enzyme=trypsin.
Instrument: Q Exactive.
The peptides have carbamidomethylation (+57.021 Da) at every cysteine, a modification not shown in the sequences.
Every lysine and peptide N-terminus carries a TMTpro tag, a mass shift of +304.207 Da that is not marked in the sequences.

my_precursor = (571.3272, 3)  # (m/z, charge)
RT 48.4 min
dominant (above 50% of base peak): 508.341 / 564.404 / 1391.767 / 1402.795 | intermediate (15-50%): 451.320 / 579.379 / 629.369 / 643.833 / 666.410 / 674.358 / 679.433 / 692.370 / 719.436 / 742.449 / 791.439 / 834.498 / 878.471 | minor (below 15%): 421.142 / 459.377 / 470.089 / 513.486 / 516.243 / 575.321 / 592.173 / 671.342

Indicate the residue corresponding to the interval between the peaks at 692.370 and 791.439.
gap=99.069; residue=valine (V); residue mass=99.068

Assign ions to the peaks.
mz,ion
451.320,y1+ +K
508.341,y2+ +G
579.379,y3+ +A
666.410,y4+ +S
834.498,y6+ +PA
692.370,b3+ +WNS
791.439,b4+ +V
878.471,b5+ +S
719.436,y5-H2O+
674.358,b3-H2O+

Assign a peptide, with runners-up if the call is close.
WNSVSPASAGK
Estimated confidence: 99%

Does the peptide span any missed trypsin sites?
No missed cleavages.

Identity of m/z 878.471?
That peak, m/z 878.471, is b5+: the first 5 residues (WNSVS), charge 1+.

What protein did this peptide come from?
Protein LYRIC (MTDH, Q86UE4), residues 304 to 314.